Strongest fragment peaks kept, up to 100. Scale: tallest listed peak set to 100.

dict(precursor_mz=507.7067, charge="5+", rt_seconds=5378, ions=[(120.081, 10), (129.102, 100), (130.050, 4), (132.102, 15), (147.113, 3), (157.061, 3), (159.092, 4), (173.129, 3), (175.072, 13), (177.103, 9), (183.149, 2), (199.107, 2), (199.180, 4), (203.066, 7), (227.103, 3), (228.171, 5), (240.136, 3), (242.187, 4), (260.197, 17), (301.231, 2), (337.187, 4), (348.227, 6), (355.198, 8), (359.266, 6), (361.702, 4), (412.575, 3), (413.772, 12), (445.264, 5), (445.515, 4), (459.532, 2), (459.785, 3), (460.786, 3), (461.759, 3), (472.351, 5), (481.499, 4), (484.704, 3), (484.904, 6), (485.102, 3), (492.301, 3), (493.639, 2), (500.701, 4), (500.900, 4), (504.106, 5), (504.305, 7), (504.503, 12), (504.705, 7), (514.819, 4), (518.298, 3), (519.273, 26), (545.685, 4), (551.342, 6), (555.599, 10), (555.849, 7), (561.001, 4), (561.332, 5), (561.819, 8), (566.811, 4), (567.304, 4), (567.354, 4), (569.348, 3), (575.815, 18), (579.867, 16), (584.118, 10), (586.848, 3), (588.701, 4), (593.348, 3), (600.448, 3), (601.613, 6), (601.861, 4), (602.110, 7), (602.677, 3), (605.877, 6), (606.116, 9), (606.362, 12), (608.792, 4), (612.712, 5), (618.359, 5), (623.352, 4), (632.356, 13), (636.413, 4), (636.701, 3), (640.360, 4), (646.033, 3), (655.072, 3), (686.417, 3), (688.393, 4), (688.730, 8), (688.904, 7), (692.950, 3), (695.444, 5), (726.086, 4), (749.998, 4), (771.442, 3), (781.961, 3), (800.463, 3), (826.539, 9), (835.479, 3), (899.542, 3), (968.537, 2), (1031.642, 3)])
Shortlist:
#1 DSLKQKAEHLIIKGFPEKIVKL, probability 99%
Molecular formula: C118H200N30O31
Monoisotopic mass: 2533.4996 Da
Mass error: -1.0 ppm
Backbone bonds with an ion: 16 of 21
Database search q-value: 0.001
Protein: Proteasome activator complex subunit 3 isoform X1 (LOC113498463, A0A7E5W0X8)
Position in protein: 19-40
Taxon: Trichoplusia ni
Observed mass: 2533.497 Da
Assignments:
m/z 519.273: b9++
m/z 575.815: b10++
m/z 260.197: y2
m/z 579.867: y10++
m/z 132.102: y1
m/z 632.356: b11++
m/z 175.072: a2
m/z 413.772: y7++
m/z 504.503: p-NH3^5 isotope
m/z 120.081: Imm-F
m/z 826.539: y7
m/z 688.730: b18+++ isotope
m/z 355.198: internal-PEK
m/z 688.904: b12++
m/z 203.066: b2
m/z 504.305: p-NH3^5
m/z 504.705: p-NH3^5 2nd isotope
m/z 359.266: y3
m/z 484.904: y21^5 isotope
m/z 472.351: y4
m/z 695.444: internal-PEKIVK
m/z 504.106: p-H2O^5
m/z 688.393: b18+++
m/z 588.701: y15+++
m/z 242.187: y2-H2O
m/z 545.685: y14+++
m/z 567.304: b10-NH3++
m/z 337.187: internal-PEK-H2O
m/z 566.811: b10-H2O++
m/z 567.354: internal-PEKIV
m/z 636.413: y11++
m/z 726.086: b19+++
m/z 623.352: b11-H2O++
m/z 485.102: y21^5 2nd isotope
m/z 771.442: b7
m/z 484.704: y21^5
m/z 600.448: y5
m/z 655.072: y17+++
m/z 602.677: b16+++
m/z 692.950: y12++

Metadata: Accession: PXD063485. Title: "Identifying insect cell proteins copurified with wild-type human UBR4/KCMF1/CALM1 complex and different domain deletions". Organism: Trichoplusia ni. The sample: strain: High Five cells; material: purified recombinant human UBR4/KCMF1/CALM1 complex with copurified insect proteins; extract: HisTrap affinity and size-exclusion purification. Proteins were digested with Asp-N. Which instrument and fragmentation? Orbitrap Exploris 480 and HCD.